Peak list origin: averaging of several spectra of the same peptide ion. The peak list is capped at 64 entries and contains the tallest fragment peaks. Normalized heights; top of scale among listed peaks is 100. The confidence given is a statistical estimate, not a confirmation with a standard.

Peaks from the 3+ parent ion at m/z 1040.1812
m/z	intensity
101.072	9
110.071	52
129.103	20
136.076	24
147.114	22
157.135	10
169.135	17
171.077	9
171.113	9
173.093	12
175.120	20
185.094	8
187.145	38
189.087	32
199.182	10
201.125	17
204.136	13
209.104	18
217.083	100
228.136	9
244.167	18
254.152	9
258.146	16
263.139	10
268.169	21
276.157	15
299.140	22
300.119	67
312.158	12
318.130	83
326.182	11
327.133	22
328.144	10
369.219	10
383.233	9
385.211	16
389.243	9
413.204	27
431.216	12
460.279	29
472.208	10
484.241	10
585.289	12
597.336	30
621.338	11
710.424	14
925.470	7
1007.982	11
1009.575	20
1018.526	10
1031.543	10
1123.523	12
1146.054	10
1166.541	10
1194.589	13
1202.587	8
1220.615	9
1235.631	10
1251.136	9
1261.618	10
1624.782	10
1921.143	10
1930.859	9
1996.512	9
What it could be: {"SETIATLLAEDETLDENELGEILHAIEK and a sodium ion in place of a proton (+21.982 Da), position not fixed by the fragments": "90%"}
From protein: Polyribonucleotide nucleotidyltransferase (pnp, P05055); Organism: Escherichia coli
Fragment annotation:
147.114 → y1
276.157 → y2
389.243 → y3
460.279 → y4
597.336 → y5
710.424 → y6
1009.575 → y9
217.083 → b2
318.130 → b3
431.216 → b4
1624.782 → b15
129.103 → y1-H2O
258.146 → y2-H2O
300.119 → b3-H2O
413.204 → b4-H2O
484.241 → b5-H2O
585.289 → b6-H2O
189.087 → a2
171.113 → internal LG
173.093 → internal AT
209.104 → internal HA
472.208 → internal LDEN
110.071 → imm(H)

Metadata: Sample species: Escherichia coli. Fragmentation = HCD.